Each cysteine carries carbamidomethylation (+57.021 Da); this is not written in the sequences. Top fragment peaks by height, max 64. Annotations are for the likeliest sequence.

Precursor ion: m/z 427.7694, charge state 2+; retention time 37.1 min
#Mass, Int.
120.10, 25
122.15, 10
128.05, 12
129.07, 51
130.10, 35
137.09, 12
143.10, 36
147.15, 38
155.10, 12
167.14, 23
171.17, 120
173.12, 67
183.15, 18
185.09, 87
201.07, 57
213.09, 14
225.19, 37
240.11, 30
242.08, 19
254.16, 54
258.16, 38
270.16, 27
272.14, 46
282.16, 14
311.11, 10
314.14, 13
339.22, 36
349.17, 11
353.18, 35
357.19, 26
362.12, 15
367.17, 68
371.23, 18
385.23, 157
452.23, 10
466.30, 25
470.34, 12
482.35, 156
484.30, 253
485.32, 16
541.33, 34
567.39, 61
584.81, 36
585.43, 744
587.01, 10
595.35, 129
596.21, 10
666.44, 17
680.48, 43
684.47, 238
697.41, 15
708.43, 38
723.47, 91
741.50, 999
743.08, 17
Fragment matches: 185.09 -> y1, 272.14 -> y2, 385.23 -> y3, 484.30 -> y4, 585.43 -> y5, 684.47 -> y6, 741.50 -> y7, 171.17 -> b2, 270.16 -> b3, 167.14 -> y1-H2O, 254.16 -> y2-H2O, 367.17 -> y3-H2O, 466.30 -> y4-H2O, 567.39 -> y5-H2O, 723.47 -> y7-H2O, 353.18 -> b4-H2O, 143.10 -> a2, 485.32 -> y4 iso1
ID: IGVTVLSR[+10.0083]
Certainty: 80%
Other possibilities: LGVTVLSR[+10.0083] (confidence 20%)
Precursor neutral mass: 853.524 Da

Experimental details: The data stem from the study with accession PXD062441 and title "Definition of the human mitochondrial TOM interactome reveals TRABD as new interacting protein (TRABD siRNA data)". Origin (species): Homo sapiens. Recorded for this sample: strain: HEK293 Flp-In T-REx; material: whole cell lysate; medium: SILAC DMEM high glucose with 10% dialyzed FBS; time: 72 h after siRNA transfection; silac mix: TRABD siRNA versus non-targeting siRNA. Digest: trypsin. Instrument: Orbitrap Ascend; fragmentation: HCD. Fragment m/z values are accurate only to about 0.5.